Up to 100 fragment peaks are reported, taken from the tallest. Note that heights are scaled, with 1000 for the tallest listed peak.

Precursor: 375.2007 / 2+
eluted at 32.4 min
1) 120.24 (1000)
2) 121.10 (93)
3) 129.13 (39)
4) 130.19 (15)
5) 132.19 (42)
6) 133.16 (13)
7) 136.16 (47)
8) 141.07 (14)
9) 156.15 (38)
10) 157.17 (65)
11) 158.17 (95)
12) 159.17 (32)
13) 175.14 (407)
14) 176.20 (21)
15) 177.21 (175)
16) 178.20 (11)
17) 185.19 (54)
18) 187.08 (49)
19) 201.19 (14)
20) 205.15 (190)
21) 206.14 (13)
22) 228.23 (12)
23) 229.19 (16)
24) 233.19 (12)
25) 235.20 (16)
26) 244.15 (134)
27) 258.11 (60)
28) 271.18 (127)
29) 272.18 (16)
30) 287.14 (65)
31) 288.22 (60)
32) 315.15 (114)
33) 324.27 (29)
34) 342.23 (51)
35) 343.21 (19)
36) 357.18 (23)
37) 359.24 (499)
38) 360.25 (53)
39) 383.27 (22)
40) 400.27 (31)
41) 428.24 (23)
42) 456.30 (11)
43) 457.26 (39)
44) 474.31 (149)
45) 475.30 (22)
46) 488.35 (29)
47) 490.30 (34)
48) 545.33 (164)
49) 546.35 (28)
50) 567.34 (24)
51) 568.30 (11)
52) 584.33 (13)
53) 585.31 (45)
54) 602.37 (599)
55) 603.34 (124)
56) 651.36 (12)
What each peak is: {"175.14": "y1", "288.22": "y2", "359.24": "y3", "474.31": "y4", "545.33": "y5", "602.37": "y6", "205.15": "b2", "157.17": "y1-H2O", "158.17": "y1-NH3", "271.18": "y2-NH3", "342.23": "y3-NH3", "457.26": "y4-NH3", "585.31": "y6-NH3", "187.08": "b2-H2O", "258.11": "b3-H2O", "177.21": "a2", "360.25": "y3 isotope", "475.30": "y4 isotope", "546.35": "y5 isotope", "603.34": "y6 isotope"}
Hits:
#1 FGADALR (99%)
Monoisotopic mass: 748.3868 Da
Error: +0.1 ppm
Explained intensity: 59%
Bonds covered: 6 of 6
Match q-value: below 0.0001
From protein: Valine--tRNA ligase (valS, I7G5N8)
Taxon: Mycolicibacterium smegmatis
Neutral mass: 748.387 Da

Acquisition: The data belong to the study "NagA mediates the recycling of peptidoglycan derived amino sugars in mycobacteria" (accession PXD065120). This one is from Mycolicibacterium smegmatis. Recorded for this sample: material: whole cells; medium: Middlebrook 7H9; time: mid-exponential phase (OD600 0.8); genotype: wild type. The proteins were cleaved with trypsin. These spectra were measured on Orbitrap Fusion. Fragment masses are of low resolution, good to about 0.5 m/z.